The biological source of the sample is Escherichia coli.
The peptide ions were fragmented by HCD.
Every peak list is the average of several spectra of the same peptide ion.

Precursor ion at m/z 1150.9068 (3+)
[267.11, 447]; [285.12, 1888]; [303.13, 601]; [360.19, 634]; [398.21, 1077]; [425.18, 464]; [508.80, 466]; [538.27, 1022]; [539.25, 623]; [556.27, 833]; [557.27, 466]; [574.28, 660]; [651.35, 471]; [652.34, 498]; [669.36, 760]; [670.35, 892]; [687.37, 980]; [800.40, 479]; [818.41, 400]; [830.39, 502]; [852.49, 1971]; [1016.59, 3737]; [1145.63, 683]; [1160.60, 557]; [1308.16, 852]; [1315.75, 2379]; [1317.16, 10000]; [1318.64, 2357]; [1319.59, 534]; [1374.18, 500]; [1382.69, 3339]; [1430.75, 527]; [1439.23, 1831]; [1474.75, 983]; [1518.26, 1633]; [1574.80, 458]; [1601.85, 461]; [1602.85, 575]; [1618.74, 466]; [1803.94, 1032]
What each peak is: y9 1016.59; y9(2+) 508.80; y10 +E 1145.63; y12 +GI 1315.75; y15 +ATN(deam) 1602.85; y17 +SN 1803.94; y22(2+) 1160.60; y25(2+) +PSE 1317.16; y26(2+) +M 1382.69; y27(2+) +L 1439.23; y28(2+) +A 1474.75; y29(2+) +S 1518.26; y30(2+) +L 1574.80; b3 +NST 303.13; b6 +LSA 574.28; b7 +L 687.37; b8 +M 818.41; y25-H2O(2+) 1308.16; y26-NH3(2+) 1374.18; b3-H2O 285.12; b4-H2O 398.21; b6-H2O 556.27; b6-NH3 557.27; b7-H2O 669.36; b7-NH3 670.35; b8-H2O 800.40
Potential peptides:
1) NSTLSALMPSETSSQISNATN(deam)GIEPPRGYVSIK 90%
Elemental formula: C146H240N40O54S | Calculated monoisotopic mass: 3449.6984 Da | Share of listed intensity explained: 78% | Backbone bonds with an ion: 12 of 32 | Protein match: Ribonucleoside-diphosphate reductase 1 subunit alpha (nrdA, P00452) | Taxon: Escherichia coli | Order taken from the database: N1-T3, P9-E11, T12-I16, S17-N18, A19-N21, G22-I23, P25-K33